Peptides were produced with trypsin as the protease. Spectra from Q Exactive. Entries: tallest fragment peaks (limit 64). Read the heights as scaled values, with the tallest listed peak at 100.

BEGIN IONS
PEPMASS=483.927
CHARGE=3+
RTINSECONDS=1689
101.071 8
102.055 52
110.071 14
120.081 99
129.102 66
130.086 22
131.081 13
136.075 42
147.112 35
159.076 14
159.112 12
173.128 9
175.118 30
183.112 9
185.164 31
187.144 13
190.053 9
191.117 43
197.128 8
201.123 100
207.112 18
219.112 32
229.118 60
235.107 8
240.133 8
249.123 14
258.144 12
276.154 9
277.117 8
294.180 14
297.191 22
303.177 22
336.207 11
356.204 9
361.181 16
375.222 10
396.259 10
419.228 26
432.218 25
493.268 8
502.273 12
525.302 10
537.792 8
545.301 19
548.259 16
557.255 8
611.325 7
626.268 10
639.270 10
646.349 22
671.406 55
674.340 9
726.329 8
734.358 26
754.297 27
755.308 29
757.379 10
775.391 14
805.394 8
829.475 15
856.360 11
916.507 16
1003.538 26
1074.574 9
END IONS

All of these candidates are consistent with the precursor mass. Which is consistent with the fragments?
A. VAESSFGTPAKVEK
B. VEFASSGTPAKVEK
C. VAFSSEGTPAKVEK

B, which is VEFASSGTPAKVEK. Matched b and y fragment ions: 6 for A, 13 for B and 6 for C.

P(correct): 0.90
Ion assignments:
- 201.123: a2
- 120.081: imm F
- 129.102: y1-H2O
- 229.118: b2
- 671.406: y6
- 102.055: imm E
- 147.112: y1
- 1003.538: y10
- 297.191: internal PAK
- 130.086: y1-NH3
- 916.507: y9
- 829.475: y8
- 502.273: y10++
- 258.144: y2-H2O
- 336.207: y6++
- 525.302: internal PAKVE
- 396.259: internal PAKV
- 375.222: y3
- 276.154: y2
- 1074.574: y11
- 493.268: y10-H2O++
- 537.792: y11++
- 611.325: y12++